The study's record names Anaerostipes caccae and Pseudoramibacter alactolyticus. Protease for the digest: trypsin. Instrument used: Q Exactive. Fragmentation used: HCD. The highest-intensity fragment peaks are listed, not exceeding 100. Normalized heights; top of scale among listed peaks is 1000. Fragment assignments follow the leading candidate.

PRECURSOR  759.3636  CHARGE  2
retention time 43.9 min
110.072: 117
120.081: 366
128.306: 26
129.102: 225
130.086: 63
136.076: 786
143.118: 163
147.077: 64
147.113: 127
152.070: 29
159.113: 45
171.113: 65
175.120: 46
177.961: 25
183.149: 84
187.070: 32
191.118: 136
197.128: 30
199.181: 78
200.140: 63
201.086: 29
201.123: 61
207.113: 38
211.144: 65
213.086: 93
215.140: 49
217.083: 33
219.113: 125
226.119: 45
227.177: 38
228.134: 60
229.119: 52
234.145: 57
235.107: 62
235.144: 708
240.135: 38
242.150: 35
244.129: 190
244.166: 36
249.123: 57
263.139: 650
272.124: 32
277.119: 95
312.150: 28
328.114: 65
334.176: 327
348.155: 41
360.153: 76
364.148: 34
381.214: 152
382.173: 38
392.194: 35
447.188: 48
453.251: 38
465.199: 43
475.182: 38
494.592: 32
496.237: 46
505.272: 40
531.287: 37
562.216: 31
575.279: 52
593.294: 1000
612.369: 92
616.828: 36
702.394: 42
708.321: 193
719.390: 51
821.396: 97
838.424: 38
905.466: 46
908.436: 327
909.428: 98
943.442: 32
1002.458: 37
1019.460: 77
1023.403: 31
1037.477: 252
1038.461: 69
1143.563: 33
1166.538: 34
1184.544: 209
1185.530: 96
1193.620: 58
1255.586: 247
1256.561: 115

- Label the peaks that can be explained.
  - y5, 593.294
- imm(Y), 136.076
- a2, 235.144
- b2, 263.139
- imm(F), 120.081
- b3, 334.176
- y8, 908.436
- y9, 1037.477
- y11, 1255.586
- y1-H2O, 129.102
- y10, 1184.544
- y6, 708.321
- y3, 381.214
- int(AF-CO), 191.118
- y1, 147.113
- int(AF), 219.113
- int(FE), 277.119
- int(DP), 213.086
- y9-H2O, 1019.460
- int(PDF), 360.153
- int(DPD), 328.114
- y1-NH3, 130.086
- int(YA), 235.107
- int(SI), 201.123
- y2, 234.145
- int(FE-CO), 249.123
- y5-H2O, 575.279
- int(ID), 229.119
- int(PDFS), 447.188
- y4, 496.237
- int(AFE), 348.155
- int(YAF), 382.173
- int(DPDF), 475.182
- int(YA-CO), 207.113
- int(FES), 364.148
- y10-H2O, 1166.538
- int(ES), 217.083

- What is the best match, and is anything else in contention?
  VYAFESIDPDFSK
Estimated confidence: 99%

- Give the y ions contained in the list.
  y1, y2, y3, y4, y5, y6, y8, y9, y10 and y11.

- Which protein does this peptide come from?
  3-isopropylmalate dehydratase small subunit (leuD, B0MIT7, Anaerostipes caccae), residues 32 to 44.